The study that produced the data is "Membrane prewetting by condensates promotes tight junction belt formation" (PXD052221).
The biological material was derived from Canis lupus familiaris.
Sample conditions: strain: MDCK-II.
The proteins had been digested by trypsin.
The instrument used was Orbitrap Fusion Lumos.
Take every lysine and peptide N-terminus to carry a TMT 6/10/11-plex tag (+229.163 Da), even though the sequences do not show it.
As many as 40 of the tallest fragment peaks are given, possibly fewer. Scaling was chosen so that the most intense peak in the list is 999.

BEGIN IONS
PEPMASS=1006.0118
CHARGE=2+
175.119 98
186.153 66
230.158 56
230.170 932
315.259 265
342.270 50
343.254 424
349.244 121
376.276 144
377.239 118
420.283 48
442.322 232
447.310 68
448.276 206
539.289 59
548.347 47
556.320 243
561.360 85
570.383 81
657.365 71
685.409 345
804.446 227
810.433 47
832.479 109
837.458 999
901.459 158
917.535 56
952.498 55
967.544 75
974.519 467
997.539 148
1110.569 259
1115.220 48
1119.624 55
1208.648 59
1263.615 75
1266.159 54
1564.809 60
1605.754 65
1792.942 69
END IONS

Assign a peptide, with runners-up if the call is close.
  IVQDFYDPM(ox)TPVNAR, confident, 99%

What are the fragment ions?
837.458 y8-CH4SO, 230.170 cleaved tag, 343.254 b1, 685.409 b4, 315.259 a1, 1110.569 b7, 556.320 y5, 442.322 b2, 901.459 y8, 832.479 b5, 175.119 y1, 570.383 b3, 657.365 y6, 539.289 y5-NH3

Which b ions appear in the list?
b1, b2, b3, b4, b5 and b7.